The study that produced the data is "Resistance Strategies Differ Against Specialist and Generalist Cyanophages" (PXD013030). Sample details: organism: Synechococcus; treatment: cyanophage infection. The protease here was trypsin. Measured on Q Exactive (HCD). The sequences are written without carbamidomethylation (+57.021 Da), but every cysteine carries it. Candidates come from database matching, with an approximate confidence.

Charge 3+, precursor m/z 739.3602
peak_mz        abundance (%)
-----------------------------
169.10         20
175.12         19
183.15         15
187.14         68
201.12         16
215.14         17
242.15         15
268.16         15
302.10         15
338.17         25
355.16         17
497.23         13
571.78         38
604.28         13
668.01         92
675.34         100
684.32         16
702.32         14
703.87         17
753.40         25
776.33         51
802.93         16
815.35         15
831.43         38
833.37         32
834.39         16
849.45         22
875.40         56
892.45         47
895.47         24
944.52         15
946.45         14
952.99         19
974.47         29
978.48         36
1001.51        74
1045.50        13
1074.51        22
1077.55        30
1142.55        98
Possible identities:
#1 PLDSTSTMLQPAVVGDEHYR (prob. 99%)
Mods: none
Chemical formula: C95H150N26O33S
Error: +0.4 ppm
Bond coverage: 10 of 19
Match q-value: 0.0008
Precursor neutral mass: 2215.059 Da
Specificity: one end was not made by the enzyme
Residues the ladder does not order: P1-T7, G15-D16, E17-Y19
Peak labels: 1142.55 -> y10, 875.40 -> y7, 776.33 -> y6, 571.78 -> y10(2+), 833.37 -> b8, 974.47 -> y8, 1074.51 -> b10, 175.12 -> y1, 684.32 -> b7-H2O, 302.10 -> internal-GDE, 815.35 -> b8-H2O, 183.15 -> a2, 268.16 -> internal-PAV, 702.32 -> b7, 946.45 -> b9, 1045.50 -> y9, 604.28 -> y4